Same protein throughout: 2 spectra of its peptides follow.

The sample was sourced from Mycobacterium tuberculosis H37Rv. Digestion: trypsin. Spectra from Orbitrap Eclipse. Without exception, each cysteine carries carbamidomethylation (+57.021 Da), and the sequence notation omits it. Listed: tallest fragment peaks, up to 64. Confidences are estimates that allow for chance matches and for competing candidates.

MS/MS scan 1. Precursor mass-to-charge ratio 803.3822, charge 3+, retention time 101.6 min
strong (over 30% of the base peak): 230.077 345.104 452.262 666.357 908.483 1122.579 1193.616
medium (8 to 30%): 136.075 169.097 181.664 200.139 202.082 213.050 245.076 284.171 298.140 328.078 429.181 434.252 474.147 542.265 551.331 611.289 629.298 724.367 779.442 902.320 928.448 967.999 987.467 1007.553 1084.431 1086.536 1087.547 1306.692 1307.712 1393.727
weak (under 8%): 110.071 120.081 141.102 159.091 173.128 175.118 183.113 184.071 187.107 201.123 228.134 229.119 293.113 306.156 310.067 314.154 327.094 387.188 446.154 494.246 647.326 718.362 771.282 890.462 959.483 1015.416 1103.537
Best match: NDDEPAEMLSIADVEIDVPAHK
Est. probability: 99%
Alternatives: none in contention
Peak labels:
y(4)	452.262
y(11)	1193.616
b(2)	230.077
y(8)	908.483
y(10)	1122.579
b(3)	345.104
y(6)	666.357
y(7)	779.442
y(5)	551.331
y(13)	1393.727
internal-PAEM	429.181
internal-EPA	298.140
y(18)^2+	967.999
y(9)	1007.553
b(4)	474.147
internal-PAEML	542.265
y(12)	1306.692
internal-PAEMLS	629.298
internal-DE	245.076
a(2)	202.082
b(8)	902.320
internal-PA	169.097
b(10)-H2O	1084.431
y(2)	284.171
b(3)-NH3	328.078
b(2)-NH3	213.050
y(4)-H2O	434.252
internal-LS	201.123
a(4)	446.154
b(7)	771.282
b(3)-H2O	327.094
internal-LS-CO	173.128
internal-LS-H2O	183.113
y(18)-NH3^2+	959.483
imm. H	110.071
internal-SIAD	387.188
internal-PA-CO	141.102
internal-VE	229.119
internal-PAH	306.156

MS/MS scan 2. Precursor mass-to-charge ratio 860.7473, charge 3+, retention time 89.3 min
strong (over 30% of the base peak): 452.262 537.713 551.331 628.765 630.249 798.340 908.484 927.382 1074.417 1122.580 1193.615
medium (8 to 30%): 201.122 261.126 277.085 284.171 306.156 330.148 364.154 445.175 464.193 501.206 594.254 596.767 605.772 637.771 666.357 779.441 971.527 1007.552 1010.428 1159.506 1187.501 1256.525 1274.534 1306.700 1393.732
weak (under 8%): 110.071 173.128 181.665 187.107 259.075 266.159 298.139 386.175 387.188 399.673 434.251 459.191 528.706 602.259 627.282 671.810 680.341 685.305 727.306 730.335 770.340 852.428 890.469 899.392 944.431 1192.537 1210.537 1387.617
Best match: RNDDEPAEM(+15.99)LSIADVEIDVPAHK
Est. probability: 99%
Alternatives: none in contention
Peak labels:
y(4)	452.262
b(5)	630.249
b(8)	927.382
y(11)	1193.615
y(8)	908.484
b(9)^2+	537.713
y(10)	1122.580
b(7)	798.340
b(9)	1074.417
y(5)	551.331
b(11)-H2O^2+	628.765
b(11)-H2O	1256.525
y(7)	779.441
y(6)	666.357
b(11)^2+	637.771
internal-PAEM(+15.99)	445.175
b(8)^2+	464.193
y(9)	1007.552
b(11)	1274.534
b(10)^2+	594.254
y(2)	284.171
b(10)	1187.501
b(4)	501.206
y(12)	1306.700
y(13)	1393.732
internal-PAH	306.156
internal-EM(+15.99)	277.085
internal-LS	201.122
a(10)	1159.506
internal-M(+15.99)L	261.126
b(6)^2+	364.154
y(4)-H2O	434.251
y(8)-H2O	890.469
internal-LS-CO	173.128
y(2)-H2O	266.159
internal-EPA	298.139
b(11)-CH4SO	1210.537
b(12)-H2O^2+	685.305
a(8)	899.392
internal-SIAD	387.188
a(7)	770.340
imm. H	110.071
b(7)^2+	399.673
b(6)	727.306
internal-EM(+15.99)-H2O	259.075
b(9)-H2O^2+	528.706
b(12)	1387.617
b(3)	386.175

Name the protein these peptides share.
DNA-binding response regulator MtrA (mtrA, P9WGM7).

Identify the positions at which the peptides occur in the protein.
RNDDEPAEMLSIADVEIDVPAHK (122-144), NDDEPAEMLSIADVEIDVPAHK (123-144).

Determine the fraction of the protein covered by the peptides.
covered=23; length=228 residues; coverage=10%